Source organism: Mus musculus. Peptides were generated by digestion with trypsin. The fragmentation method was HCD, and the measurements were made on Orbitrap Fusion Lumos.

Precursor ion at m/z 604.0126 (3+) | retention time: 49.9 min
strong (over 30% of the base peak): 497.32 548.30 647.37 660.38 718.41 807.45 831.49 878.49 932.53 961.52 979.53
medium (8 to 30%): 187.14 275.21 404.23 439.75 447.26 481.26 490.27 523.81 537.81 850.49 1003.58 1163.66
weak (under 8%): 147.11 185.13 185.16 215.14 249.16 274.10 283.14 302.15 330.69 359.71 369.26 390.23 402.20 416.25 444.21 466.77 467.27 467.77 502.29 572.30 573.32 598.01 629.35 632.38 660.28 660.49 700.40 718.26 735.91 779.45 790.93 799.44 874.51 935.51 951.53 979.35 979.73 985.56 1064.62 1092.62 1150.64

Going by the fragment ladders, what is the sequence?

Precursor m/z 604.0126 at 3+ works out to 1809.016 Da neutral mass.

y ladder as read from the C-terminus, with water plus a proton (19.018) as the base:
y1 147.11: +128.09 = K
y2 275.21: +128.10 = K
y3 390.23: +115.02 = D
y4 447.26: +57.03 = G
y5 548.30: +101.04 = T
y6 647.37: +99.07 = V
y7 718.41: +71.04 = A
y8 831.49: +113.08 = L/I
y9 932.53: +101.04 = T
y10 1003.58: +71.05 = A
y11 1150.64: +147.06 = F
Mass difference, last y ion to MH+: 659.38 = a gap that this step does not resolve

b ions: N-terminus first, starting mass one proton (1.007):
b(n) 369.26: +368.25 = a gap that this step does not resolve
b(n) 497.32: +128.06 = Q
b(n) 660.38: +163.06 = Y
b(n) 807.45: +147.07 = F
b(n) 878.49: +71.04 = A
b(n) 979.53: +101.04 = T
b(n) 1092.62: +113.09 = L/I
b(n) 1163.66: +71.04 = A

Result: (368.25 Da)QYFATLAVTGDKK, incomplete where a mass is shown. I and L are not distinguished.

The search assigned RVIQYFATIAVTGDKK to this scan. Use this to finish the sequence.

368.25 = RVI (calculated 368.254)
Its calculated mass is 1809.015 Da, and the precursor gives 1809.016.

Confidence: confident
Fragment annotation: 147.11 y(1), 185.13 internal-IA, 187.14 internal-TI-28, 215.14 internal-TI, 249.16 b(4)^2, 274.10 internal-TGD, 275.21 y(2), 330.69 b(5)^2, 359.71 y(7)^2, 369.26 b(3), 390.23 y(3), 402.20 internal-TGDK, 404.23 b(6)^2, 416.25 y(8)^2, 439.75 b(7)^2, 447.26 y(4), 466.77 y(9)^2, 481.26 b(8)-18^2, 490.27 b(8)^2, 497.32 b(4), 502.29 y(10)^2, 537.81 b(9)-18^2, 548.30 y(5), 573.32 b(10)-18^2, 598.01 precursor-18^3, 629.35 y(6)-18, 632.38 a(5), 647.37 y(6), 660.38 b(5), 700.40 y(7)-18, 718.41 y(7), 779.45 a(6), 807.45 b(6), 831.49 y(8), 850.49 a(7), 878.49 b(7), 932.53 y(9), 961.52 b(8)-18, 979.53 b(8), 985.56 y(10)-18, 1003.58 y(10), 1064.62 a(9), 1092.62 b(9), 1150.64 y(11), 1163.66 b(10)